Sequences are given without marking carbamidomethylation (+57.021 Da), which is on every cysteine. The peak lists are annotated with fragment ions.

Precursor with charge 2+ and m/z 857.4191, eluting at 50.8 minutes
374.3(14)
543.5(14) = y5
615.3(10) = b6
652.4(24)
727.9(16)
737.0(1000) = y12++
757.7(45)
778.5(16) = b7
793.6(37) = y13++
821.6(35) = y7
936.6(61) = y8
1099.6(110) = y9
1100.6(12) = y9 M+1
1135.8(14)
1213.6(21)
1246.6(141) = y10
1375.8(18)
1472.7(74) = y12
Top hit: AGIPEFYDYDVALIK [0.99]
PTMs: none
Chemical formula: C82H120N16O24
Calculated monoisotopic mass: 1712.8661 Da
Mass error: -24.8 ppm
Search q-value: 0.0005
Taxon: Homo sapiens
Neutral mass: 1712.824 Da
Specificity: one end was not made by the enzyme
Order not shown by the fragments: A1-G2, P4-E5, Y9-D10, V11-K15

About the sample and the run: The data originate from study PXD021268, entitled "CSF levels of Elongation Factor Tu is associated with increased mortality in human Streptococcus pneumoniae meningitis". Species of origin: Homo sapiens. Sample conditions: material: cerebrospinal fluid; clinical group: pneumococcal meningitis; time: hospital admission, before antibiotics. Proteolysis was carried out with trypsin. Mass spectrometer: LTQ Orbitrap. Fragmentation method: CID. MS2 resolution: low (0.5 m/z tolerance).